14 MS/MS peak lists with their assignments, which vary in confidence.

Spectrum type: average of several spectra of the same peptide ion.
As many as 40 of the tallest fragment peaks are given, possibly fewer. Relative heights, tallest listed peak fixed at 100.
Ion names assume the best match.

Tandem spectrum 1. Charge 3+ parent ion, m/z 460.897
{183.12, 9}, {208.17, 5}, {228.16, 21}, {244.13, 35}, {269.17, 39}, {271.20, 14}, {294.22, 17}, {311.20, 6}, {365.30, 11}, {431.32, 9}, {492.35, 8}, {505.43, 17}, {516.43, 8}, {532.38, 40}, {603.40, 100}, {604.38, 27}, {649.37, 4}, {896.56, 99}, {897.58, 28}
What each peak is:
532.38,y4
603.40,y5 +A
896.56,y8 +GVH
505.43,y9++ +I
244.13,b3 +ADG
604.38,y5 isotope
897.58,y8 isotope
Best candidate: ADGAGIGVHANGWR
ID confidence: 90%
Alternative assignments: nothing close

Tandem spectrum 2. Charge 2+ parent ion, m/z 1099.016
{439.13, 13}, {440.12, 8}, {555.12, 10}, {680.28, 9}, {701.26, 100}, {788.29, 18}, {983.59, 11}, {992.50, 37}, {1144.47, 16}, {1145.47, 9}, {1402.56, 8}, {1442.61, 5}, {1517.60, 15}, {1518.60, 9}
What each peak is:
701.26,y7
788.29,y8 +S
1144.47,y12
1402.56,y14 +EE
1517.60,y15 +D
992.50,y21++
680.28,b9
983.59,y21-H2O++
1145.47,y12 isotope
1518.60,y15 isotope
Best candidate: AAAPAAGAVDEETPASSPPSDASK
ID confidence: 90%
Alternative assignments: nothing close

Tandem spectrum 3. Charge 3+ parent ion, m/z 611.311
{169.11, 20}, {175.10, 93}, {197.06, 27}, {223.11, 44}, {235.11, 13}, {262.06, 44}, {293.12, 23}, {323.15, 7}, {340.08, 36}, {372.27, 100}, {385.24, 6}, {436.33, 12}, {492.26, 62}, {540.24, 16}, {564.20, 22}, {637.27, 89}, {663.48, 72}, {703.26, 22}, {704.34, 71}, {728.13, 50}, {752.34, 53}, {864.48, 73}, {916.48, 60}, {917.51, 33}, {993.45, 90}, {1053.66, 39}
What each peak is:
175.10,y1 +R
492.26,y4 +TTD
704.34,y6 +LV
1053.66,y9 +HLV
663.48,y12++ +SGQ
728.13,y13++ +E
540.24,y14+++ +Y
197.06,b2-H2O
916.48,y8 or b8
Best candidate: DVYESGQHLVLVTTDR
ID confidence: 90%
Alternative assignments: nothing close

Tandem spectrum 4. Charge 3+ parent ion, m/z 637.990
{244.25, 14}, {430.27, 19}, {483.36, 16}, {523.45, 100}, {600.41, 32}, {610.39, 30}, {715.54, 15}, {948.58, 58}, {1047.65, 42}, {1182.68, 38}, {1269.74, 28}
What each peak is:
948.58,y8
523.45,y9++ +P
1269.74,y11 +SH
430.27,y7-H2O++
1182.68,y10 or b13
Best candidate: AAPSSASASHPAFALIEER
ID confidence: 60%
Alternative assignments: nothing close

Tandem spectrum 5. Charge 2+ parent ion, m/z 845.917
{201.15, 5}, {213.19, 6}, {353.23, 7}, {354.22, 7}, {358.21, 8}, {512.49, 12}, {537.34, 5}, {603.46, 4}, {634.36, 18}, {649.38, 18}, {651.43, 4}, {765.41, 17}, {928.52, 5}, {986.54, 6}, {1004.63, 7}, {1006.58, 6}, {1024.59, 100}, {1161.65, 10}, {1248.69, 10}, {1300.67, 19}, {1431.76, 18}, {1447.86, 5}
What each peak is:
1024.59,y8
1161.65,y9 +H
1248.69,y10 +S
1447.86,y13 +AGA
1300.67,b13
1431.76,b14 +M
354.22,b5-H2O
649.38,b8-H2O or y5-H2O
Best candidate: AATAGASHPPYFEMIK
ID confidence: 90%
Alternative assignments: nothing close

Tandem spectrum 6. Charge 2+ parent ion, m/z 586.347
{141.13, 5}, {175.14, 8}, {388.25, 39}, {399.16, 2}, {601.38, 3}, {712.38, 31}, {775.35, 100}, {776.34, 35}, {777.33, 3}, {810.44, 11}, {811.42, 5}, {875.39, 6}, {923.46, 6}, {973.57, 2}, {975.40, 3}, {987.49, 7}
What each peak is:
175.14,y1 +R
775.35,y7
388.25,y7++
987.49,y9 +LV
712.38,b7
776.34,y7 isotope
Best candidate: ALLVPAM[Oxidation]TIAR
ID confidence: 90%
Alternative assignments: nothing close

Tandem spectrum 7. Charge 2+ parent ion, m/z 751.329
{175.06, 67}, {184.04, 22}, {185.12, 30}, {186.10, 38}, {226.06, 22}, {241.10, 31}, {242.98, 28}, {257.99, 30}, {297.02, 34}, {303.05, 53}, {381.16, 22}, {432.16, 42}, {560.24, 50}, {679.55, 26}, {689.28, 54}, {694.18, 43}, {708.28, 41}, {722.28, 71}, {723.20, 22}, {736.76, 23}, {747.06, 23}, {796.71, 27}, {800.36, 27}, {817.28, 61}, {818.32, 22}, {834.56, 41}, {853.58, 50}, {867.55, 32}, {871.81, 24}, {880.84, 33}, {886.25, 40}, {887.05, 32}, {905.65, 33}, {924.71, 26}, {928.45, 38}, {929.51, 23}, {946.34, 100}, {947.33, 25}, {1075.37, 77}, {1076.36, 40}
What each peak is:
175.06,y1 +R
303.05,y2 +Q
432.16,y3 +E
560.24,y4 +Q
689.28,y5 +E
817.28,y6 +Q
946.34,y7 +E
1075.37,y8 +E
185.12,b2 +[Acetyl]-AA
800.36,y6-NH3
818.32,y6 isotope
947.33,y7 isotope
1076.36,y8 isotope
Best candidate: [Acetyl]-AANQEEQEQEQR
ID confidence: 99%
Alternative assignments: nothing close

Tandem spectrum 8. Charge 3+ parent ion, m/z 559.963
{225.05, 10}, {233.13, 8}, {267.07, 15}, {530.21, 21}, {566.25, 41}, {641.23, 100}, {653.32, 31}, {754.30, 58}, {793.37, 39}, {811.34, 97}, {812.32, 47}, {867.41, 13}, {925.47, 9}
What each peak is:
566.25,y4
653.32,y5 +S
811.34,y7 +GT
641.23,b5
867.41,b7 +LL
225.05,a2
754.30,y6 or b6
812.32,y7 isotope
Best candidate: DHLFQLLGTSFFPR
ID confidence: 90%
Alternative assignments: nothing close

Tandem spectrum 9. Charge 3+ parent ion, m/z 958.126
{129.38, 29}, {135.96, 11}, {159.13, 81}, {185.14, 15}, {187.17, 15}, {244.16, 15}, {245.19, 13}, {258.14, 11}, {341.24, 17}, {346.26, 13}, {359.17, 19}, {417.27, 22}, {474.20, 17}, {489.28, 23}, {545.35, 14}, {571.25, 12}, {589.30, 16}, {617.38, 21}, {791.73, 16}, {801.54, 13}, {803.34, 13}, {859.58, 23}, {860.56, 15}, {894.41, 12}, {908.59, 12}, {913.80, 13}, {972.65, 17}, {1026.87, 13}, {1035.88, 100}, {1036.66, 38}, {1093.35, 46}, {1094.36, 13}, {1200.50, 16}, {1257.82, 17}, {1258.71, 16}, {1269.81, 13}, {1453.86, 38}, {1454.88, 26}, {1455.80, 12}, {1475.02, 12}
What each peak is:
346.26,y3 +AQK
417.27,y4 +A
545.35,y5 +Q
859.58,y8 +SNI
972.65,y9 +L
1269.81,y12 +PSL
1453.86,y14 +PS
791.73,y15++ +K
913.80,y17++ +ED
1035.88,y19++ +PF
1093.35,y20++ +D
1200.50,y22++ +DV
1257.82,y23++ +D
359.17,b3 +DGW
474.20,b4 +D
589.30,b5 +D
803.34,b7 +VD
894.41,b16++
258.14,y2-NH3
341.24,b3-H2O
571.25,b5-H2O
159.13,Imm-W
860.56,y8 isotope
1454.88,y14 isotope
Best candidate: DGWDDVDPFEDKPSPSLLSNIQAAQK
ID confidence: 99%
Alternative assignments: nothing close

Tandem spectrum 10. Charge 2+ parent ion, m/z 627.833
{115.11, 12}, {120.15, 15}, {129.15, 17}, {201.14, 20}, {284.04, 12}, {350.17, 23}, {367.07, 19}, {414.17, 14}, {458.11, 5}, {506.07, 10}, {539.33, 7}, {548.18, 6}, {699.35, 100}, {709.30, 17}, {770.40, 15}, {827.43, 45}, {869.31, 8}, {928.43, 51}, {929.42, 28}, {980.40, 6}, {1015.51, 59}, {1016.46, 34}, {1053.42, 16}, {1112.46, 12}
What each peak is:
699.35,y5
770.40,y6 +A
827.43,y7 +G
414.17,y7++
928.43,y8 +T
1015.51,y9 +S
1112.46,y10 +P
539.33,b7-NH3
115.11,a2
929.42,y8 isotope
1016.46,y9 isotope
Best candidate: AAPSTGAPWLQR
ID confidence: 99%
Alternative assignments: nothing close

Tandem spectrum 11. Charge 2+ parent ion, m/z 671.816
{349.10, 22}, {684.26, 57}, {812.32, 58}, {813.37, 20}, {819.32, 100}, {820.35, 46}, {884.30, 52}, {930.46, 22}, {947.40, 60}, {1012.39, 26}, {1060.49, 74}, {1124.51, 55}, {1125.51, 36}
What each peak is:
684.26,y5
812.32,y6 +Q
1124.51,y9 +LQA
813.37,y6 isotope
1125.51,y9 isotope
Best candidate: AM[Oxidation]LQAQFSQM[Oxidation]R
ID confidence: 90%
Alternative assignments: nothing close

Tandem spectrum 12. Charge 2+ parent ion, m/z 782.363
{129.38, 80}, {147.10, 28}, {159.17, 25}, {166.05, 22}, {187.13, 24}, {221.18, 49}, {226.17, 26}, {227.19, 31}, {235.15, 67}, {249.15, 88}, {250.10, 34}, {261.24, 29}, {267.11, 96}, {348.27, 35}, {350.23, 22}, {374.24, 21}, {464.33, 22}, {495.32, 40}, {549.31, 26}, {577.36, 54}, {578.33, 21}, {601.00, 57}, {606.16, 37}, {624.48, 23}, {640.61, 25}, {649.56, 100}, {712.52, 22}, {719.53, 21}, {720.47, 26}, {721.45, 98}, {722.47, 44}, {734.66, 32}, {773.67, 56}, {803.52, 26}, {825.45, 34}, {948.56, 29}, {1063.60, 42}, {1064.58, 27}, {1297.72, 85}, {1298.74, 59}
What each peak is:
147.10,y1 +K
261.24,y2 +N
348.27,y3 +S
495.32,y4 +F
624.48,y5 +E
721.45,y6 +P
948.56,y8 +NL
1063.60,y9 +D
601.00,y10++ +H
1297.72,y11 +P
649.56,y11++
267.11,b2 +EH
640.61,y11-H2O++
249.15,b2-H2O
825.45,b7-H2O
773.67,p-H2O++
722.47,y6 isotope
1064.58,y9 isotope
1298.74,y11 isotope
Best candidate: EHPHDNLPEFSNK
ID confidence: 99%
Alternative assignments: nothing close

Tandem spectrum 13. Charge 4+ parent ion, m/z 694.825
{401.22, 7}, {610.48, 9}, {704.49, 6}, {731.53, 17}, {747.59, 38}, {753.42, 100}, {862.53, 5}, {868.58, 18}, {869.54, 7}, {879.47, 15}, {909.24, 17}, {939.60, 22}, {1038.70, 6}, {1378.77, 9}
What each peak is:
731.53,y6
868.58,y7 +H
939.60,y8 +A
1038.70,y9 +V
1378.77,y12 +PNE
747.59,y13++ +D
909.24,y16++ +HSV
753.42,y21+++
401.22,b4-H2O
869.54,y7 isotope
Best candidate: DDTSTPNGTAHSVDPNEVAHADRLEK
ID confidence: 90%
Alternative assignments: nothing close

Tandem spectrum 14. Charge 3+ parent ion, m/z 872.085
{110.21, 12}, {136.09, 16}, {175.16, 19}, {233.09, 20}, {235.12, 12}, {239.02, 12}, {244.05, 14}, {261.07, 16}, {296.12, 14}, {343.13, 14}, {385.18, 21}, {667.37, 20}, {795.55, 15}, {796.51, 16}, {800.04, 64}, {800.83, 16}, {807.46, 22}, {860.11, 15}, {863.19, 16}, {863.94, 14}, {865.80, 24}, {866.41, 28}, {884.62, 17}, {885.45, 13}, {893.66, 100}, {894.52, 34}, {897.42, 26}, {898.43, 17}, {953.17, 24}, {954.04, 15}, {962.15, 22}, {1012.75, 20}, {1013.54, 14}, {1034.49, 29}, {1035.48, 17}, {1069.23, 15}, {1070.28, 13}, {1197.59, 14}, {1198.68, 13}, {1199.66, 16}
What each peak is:
175.16,y1 +R
667.37,y5
796.51,y6 +E
897.42,y7 +T
1034.49,y8 +H
1197.59,y9 +Y
893.66,y14++
1199.66,y19++
800.04,y19+++
296.12,b3-H2O
866.41,p-H2O+++
136.09,Imm-Y
898.43,y7 isotope
1035.48,y8 isotope
1198.68,y9 isotope
Best candidate: ESPYLTHPVFN[Deamidated]MYHTEHELLR
ID confidence: 99%
Alternative assignments: nothing close

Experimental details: The sample material stems from Zea mays. These are HCD spectra. Fragment m/z values are accurate only to about 0.5.